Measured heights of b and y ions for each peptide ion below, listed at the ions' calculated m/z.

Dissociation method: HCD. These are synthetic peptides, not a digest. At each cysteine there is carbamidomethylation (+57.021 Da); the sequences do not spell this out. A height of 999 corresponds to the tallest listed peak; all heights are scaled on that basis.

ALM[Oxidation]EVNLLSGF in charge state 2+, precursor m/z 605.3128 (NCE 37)
166.09	999	y1
185.13	54	b2
223.11	418	y2
310.14	95	y3
332.16	103	b3
461.21	106	b4
560.27	78	b5
674.32	103	b6
787.40	184	b7

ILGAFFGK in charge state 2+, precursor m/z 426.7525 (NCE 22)
147.11	3	y1
204.13	20	y2
227.18	230	b2
284.20	16	b3
351.20	31	y3
355.23	4	b4
370.21	29	y7^2+
498.27	30	y4
502.30	1	b5
569.31	22	y5
626.33	999	y6
649.37	1	b6
739.41	261	y7

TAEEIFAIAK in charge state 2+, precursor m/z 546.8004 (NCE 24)
147.11	71	y1
173.09	794	b2
218.15	180	y2
302.13	179	b3
331.23	78	y3
331.72	38	y6^2+
402.27	132	y4
431.18	157	b4
460.76	120	y8^2+
496.28	64	y9^2+
544.26	45	b5
549.34	377	y5
662.42	295	y6
691.33	20	b6
762.37	32	b7
791.47	427	y7
875.45	24	b8
920.51	999	y8
946.49	21	b9
991.55	88	y9

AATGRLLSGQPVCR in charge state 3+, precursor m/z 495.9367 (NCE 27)
143.08	111	b2
175.12	25	y1
244.13	18	b3
266.14	317	y4^2+
335.15	46	y2
342.21	12	b7^2+
385.73	12	b8^2+
402.20	4	y7^2+
434.22	56	y3
457.25	18	b5
478.27	20	b10^2+
531.27	999	y4
570.34	29	b6
593.33	6	y10^2+
621.84	93	y11^2+
659.33	27	y5
672.36	759	y12^2+
683.42	96	b7
707.88	103	y13^2+
716.35	42	y6
770.45	50	b8
803.38	69	y7
827.47	92	b9
955.53	130	b10